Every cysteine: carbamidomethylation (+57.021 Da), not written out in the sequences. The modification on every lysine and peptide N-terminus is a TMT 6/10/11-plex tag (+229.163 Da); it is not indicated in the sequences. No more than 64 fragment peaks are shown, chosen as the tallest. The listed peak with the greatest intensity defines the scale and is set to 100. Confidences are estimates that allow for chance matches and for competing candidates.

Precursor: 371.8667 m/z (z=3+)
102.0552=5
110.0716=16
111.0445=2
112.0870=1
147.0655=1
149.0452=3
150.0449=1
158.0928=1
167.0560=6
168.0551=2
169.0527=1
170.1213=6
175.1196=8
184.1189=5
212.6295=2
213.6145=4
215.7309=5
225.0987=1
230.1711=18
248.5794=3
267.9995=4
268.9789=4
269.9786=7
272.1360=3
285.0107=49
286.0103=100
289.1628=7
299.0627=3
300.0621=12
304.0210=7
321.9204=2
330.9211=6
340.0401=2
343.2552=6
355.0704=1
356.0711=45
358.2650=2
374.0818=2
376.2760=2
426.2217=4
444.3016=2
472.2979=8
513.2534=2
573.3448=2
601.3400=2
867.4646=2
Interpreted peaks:
175.12  y1 +R
289.16  y2 +N
426.22  y3 +H
213.61  y3^2
513.25  y4 +S
343.26  b1 +L
472.30  b2 +E
601.34  b3 +E
158.09  y1-NH3
272.14  y2-NH3
444.30  a2
573.34  a3
102.06  imm. E
110.07  imm. H
112.09  imm. R-NH3
230.17  cleaved tag
Best hit: LEESHNR
P(correct): 99%
Modified residues: only the fixed ones | Chemical formula: C43[13C]4H77N14[15N]O16 | Calculated monoisotopic mass: 1112.5777 Da | Error: +0.5 ppm | Backbone bonds with an ion: 6 of 6 | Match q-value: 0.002 | Precursor neutral mass: 1112.578 Da | Order not fixed by the main ion series: none

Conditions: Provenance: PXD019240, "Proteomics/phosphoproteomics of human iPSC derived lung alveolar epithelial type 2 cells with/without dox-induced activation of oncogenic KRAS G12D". Sample origin: Homo sapiens. Recorded for this sample: strain: iPSC line with NKX2-1 GFP and SFTPC tdTomato reporters; material: iPSC-derived alveolar epithelial type 2 cells; genotype: doxycycline-inducible KRAS G12D in AAVS1; extract: whole proteome; tmt mix: doxycycline vs vehicle. Peptides were generated by digestion with trypsin. Instrument | Q Exactive HF-X. Peaks come from MaxQuant's processed lists, in which most multiply charged fragments are given as 1+.